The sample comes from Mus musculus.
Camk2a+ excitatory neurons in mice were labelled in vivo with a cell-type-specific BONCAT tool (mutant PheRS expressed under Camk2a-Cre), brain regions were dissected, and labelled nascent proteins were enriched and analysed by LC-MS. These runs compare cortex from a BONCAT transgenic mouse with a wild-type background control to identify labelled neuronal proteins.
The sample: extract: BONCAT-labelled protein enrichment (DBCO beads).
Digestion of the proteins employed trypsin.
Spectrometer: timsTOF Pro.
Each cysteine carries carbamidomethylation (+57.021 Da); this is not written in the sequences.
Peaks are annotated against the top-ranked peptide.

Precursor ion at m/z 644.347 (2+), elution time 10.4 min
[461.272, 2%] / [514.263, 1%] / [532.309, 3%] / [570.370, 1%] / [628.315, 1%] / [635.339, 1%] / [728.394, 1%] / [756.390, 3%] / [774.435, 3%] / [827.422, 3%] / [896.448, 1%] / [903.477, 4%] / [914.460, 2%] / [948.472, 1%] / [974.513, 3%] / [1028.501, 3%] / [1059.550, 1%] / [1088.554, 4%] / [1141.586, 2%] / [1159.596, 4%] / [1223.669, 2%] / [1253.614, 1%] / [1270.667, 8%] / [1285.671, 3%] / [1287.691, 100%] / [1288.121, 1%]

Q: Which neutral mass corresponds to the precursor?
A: 1286.679 Da, calculated as (m/z − 1.00728) × 2.

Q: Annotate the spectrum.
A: y4+ at 461.272; b5+ at 514.263; y5+ at 532.309; parent-H2O++ at 635.339; a7+ at 728.394; b7+ at 756.390; y7+ at 774.435; b8+ at 827.422; b9-H2O+ at 896.448; y8+ at 903.477; b9+ at 914.460; y9+ at 974.513; b10+ at 1028.501; y10+ at 1088.554; b11+ at 1141.586; y11+ at 1159.596; parent+ at 1287.691

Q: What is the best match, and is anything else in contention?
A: KANAEELASNLK
Reliability: near certain, 99%
Other candidates: none in contention

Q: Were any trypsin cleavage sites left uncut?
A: 1 skipped, after K1.

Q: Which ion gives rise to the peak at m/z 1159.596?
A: The m/z 1159.596 peak is y11+, meaning the last 11 residues (ANAEELASNLK), charge 1+.

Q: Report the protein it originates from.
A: ATP-dependent RNA helicase DDX42 (Ddx42, Q810A7), residues 508 to 519.

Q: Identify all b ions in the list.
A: b5, b7, b8, b9, b10 and b11.